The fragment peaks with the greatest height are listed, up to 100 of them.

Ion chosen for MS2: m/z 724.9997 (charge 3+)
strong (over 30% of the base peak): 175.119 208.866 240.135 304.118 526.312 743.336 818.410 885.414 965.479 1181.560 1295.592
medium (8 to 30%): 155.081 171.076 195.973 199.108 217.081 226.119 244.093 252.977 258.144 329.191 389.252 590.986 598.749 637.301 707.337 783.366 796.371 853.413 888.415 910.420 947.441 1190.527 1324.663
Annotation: 175.119 is y_1 +R, 389.252 is y_3 +TI, 526.312 is y_4 +H, 818.410 is y_6 +EY, 965.479 is y_7 +F, 1181.560 is y_9 +SE, 1295.592 is y_10 +N, 258.144 is b_2 +EK, 240.135 is b_2-18
Peptide matches:
1. EKM[Oxidation]ATSDVNSEFEYHTIR: 0.90
Modifications: oxidation on M3; Calculated monoisotopic mass: 2171.9793 Da; Precursor mass error: -1.0 ppm; Matched intensity: 32%; Bond coverage: 8 of 17; Protein match: Protein DD3-3 (pdam_00003549, A0A3M6V6G1); Location: 1586-1603; Observed mass: 2171.977 Da

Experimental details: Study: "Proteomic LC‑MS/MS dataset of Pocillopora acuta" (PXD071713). Taxonomy: Pocillopora acuta. Proteins were subjected to digestion with trypsin. Instrument used: Q Exactive HF. Fragmentation used: HCD.